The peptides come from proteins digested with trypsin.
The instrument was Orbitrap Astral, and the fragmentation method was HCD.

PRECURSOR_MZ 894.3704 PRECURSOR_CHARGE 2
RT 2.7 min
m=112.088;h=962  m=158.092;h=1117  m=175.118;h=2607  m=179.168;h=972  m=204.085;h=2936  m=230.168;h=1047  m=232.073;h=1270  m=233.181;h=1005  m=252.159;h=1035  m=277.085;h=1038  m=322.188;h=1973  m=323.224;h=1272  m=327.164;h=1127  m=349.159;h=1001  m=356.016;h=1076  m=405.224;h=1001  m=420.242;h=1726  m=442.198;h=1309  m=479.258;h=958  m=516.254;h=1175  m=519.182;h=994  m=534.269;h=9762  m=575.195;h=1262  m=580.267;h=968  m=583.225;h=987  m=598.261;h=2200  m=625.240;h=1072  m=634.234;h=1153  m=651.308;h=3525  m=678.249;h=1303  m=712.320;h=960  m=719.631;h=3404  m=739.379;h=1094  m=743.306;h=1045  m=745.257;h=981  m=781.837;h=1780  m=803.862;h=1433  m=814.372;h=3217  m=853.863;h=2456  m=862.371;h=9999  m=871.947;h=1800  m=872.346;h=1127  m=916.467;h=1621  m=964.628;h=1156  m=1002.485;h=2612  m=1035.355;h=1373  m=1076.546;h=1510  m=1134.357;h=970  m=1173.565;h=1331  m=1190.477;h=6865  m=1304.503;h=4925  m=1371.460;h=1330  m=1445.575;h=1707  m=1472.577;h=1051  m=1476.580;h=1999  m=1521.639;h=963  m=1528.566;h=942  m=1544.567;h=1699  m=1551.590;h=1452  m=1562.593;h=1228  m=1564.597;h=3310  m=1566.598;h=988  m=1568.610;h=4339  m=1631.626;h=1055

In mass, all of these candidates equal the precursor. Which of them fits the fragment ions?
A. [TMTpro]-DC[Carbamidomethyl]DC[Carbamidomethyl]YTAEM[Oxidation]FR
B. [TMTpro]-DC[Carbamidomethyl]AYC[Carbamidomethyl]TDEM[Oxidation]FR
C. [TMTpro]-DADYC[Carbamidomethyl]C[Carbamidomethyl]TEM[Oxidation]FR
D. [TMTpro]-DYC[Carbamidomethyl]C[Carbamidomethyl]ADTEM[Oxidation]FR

Pick B, [TMTpro]-DC[Carbamidomethyl]AYC[Carbamidomethyl]TDEM[Oxidation]FR. b and y ions matched to peaks: 6 for A, 8 for B, 5 for C and 5 for D.

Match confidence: near certain
Peak assignments: imm(R-NH3) at 112.088, y1-NH3 at 158.092, y1 at 175.118, y2 at 322.188, y3-CH4SO at 405.224, b1 at 420.242, y4-CH4SO at 534.269, b2 at 580.267, y4 at 598.261, b3 at 651.308, b4 at 814.372, prec-CH4SO^2 at 862.371, b7 at 1190.477, y10-CH4SO at 1304.503